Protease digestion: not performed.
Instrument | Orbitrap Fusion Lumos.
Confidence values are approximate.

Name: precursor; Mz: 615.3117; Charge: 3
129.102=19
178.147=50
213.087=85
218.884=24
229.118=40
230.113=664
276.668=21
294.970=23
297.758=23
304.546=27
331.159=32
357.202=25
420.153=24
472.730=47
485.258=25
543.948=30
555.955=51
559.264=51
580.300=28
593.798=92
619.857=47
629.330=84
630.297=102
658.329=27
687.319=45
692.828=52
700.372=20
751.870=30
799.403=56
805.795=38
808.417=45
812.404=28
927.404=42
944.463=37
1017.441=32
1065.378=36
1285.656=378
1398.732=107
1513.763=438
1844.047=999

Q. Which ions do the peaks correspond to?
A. 213.087 y2-NH3, 229.118 int(EV), 230.113 y2, 331.159 y3, 472.730 b8^2+, 559.264 b4, 593.798 b10^2+, 630.297 b5, 658.329 y6, 687.319 b6, 799.403 b14-NH3^2+, 944.463 b8, 1285.656 b11, 1398.732 b12, 1513.763 b13

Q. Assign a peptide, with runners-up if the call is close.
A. SREWAGKELEVIDTPN, probability 0.99